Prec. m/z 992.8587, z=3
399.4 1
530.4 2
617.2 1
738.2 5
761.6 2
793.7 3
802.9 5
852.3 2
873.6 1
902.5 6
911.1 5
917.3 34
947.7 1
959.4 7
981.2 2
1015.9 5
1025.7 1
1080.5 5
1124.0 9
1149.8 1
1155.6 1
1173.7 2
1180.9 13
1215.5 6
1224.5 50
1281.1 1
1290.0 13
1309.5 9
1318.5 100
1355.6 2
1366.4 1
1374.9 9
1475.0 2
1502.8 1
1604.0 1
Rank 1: DLIGMSNSELLTVEPLDLQFPFELKK (50%); alternatively DLIGMSNSELITVEPLDLQFPFELKK (50%)
Fragment matches for the leading candidate: 761.6: y(6) | 1149.8: y(9) | 738.2: y(12)^2 | 1604.0: y(13) | 802.9: y(13)^2 | 902.5: y(15)^2 | 959.4: y(16)^2 | 1015.9: y(17)^2 | 1080.5: y(18)^2 | 1124.0: y(19)^2 | 1180.9: y(20)^2 | 1224.5: y(21)^2 | 1290.0: y(22)^2 | 1318.5: y(23)^2 | 1374.9: y(24)^2 | 530.4: b(5) | 1173.7: b(11) | 1502.8: b(14) | 793.7: y(13)-18^2 | 1215.5: y(21)-18^2 | 1309.5: y(23)-18^2

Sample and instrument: This one is from Arabidopsis thaliana. The sample: material: cell suspension culture; strain: PSB-D. enzyme=trypsin. Data were collected on LTQ Orbitrap Velos. Expect fragment mass errors of up to 0.5 m/z.